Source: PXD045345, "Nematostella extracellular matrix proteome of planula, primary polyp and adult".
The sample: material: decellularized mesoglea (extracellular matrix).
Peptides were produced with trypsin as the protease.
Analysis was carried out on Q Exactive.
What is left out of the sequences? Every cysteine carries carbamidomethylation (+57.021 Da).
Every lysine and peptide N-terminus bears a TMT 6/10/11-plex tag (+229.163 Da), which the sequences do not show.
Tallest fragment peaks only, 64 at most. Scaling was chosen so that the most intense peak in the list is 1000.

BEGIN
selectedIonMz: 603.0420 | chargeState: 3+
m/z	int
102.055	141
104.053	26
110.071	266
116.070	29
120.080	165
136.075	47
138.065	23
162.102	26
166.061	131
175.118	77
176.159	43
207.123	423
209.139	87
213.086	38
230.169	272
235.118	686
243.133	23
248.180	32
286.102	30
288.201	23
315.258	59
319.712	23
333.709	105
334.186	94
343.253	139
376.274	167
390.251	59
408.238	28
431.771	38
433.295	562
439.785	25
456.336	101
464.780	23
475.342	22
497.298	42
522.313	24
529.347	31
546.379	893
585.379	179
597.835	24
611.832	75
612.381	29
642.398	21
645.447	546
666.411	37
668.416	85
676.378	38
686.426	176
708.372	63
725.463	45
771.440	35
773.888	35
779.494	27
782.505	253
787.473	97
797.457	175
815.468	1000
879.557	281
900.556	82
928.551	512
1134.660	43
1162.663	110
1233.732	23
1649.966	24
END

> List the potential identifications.
- LLETEIPHVLGK (almost certain, 99%)

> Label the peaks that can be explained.
376.27 = y1 +K, 433.30 = y2 +G, 546.38 = y3 +L, 645.45 = y4 +V, 782.51 = y5 +H, 879.56 = y6 +P, 343.25 = b1 +L, 456.34 = b2 +L, 585.38 = b3 +E, 686.43 = b4 +T, 815.47 = b5 +E, 928.55 = b6 +I, 1162.66 = b8 +PH, 529.35 = y3-NH3, 431.77 = y6-NH3²⁺, 668.42 = b4-H2O, 797.46 = b5-H2O, 315.26 = a1, 787.47 = a5, 900.56 = a6, 1134.66 = a8, 207.12 = int. PH-CO, 235.12 = int. PH, 243.13 = int. LE, 334.19 = int. PHV, 102.06 = imm E, 110.07 = imm H, 230.17 = tag ion

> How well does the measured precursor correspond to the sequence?
m/z calculated: 603.0413. Resulting error: +1.2 ppm.

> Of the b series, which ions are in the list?
b1, b2, b3, b4, b5, b6 and b8.